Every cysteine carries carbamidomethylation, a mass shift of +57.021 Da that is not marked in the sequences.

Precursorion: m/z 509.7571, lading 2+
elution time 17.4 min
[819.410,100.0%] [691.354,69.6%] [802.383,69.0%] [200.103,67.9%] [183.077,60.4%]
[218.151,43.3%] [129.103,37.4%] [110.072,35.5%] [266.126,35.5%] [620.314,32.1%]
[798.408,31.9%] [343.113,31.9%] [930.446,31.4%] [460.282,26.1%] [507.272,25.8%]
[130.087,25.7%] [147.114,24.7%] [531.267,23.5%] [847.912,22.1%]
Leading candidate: AQQACIEAK
How sure: 0.99
Formula: C41H71N13O15S | Precursor mass error: +8.2 ppm | Explained intensity: 74% | Cleavages seen: 6 of 8 | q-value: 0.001 | Protein: E3 ubiquitin-protein ligase CHIP (STUB1, Q9UNE7) | Measured neutral mass: 1017.500 Da | Residues the ladder does not order: A1-Q2, I6-E7
Peak annotations:
[819.410,100.0%][y7] [691.354,69.6%][y6] [802.383,69.0%][y7-NH3] [200.103,67.9%][b2] [183.077,60.4%][b2-NH3]
[218.151,43.3%][y2] [129.103,37.4%][y1-H2O] [110.072,35.5%][n/a] [266.126,35.5%][n/a] [620.314,32.1%][y5]
[798.408,31.9%][n/a] [343.113,31.9%][n/a] [930.446,31.4%][y8-NH3] [460.282,26.1%][y4] [507.272,25.8%][n/a]
[130.087,25.7%][y1-NH3] [147.114,24.7%][y1] [531.267,23.5%][n/a] [847.912,22.1%][n/a]

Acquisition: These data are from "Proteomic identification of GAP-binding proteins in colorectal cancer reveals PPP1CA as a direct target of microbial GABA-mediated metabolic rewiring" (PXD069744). The sample was sourced from Homo sapiens. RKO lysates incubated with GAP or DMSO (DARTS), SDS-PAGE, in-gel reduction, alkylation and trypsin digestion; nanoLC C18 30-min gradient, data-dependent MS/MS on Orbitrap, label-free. Conditions of this sample: strain: RKO; material: cell lysate; health: colorectal cancer; treatment: vehicle (DMSO). Digestion was done with trypsin. Peptides were fragmented with HCD and the spectra were recorded on Orbitrap Fusion Lumos.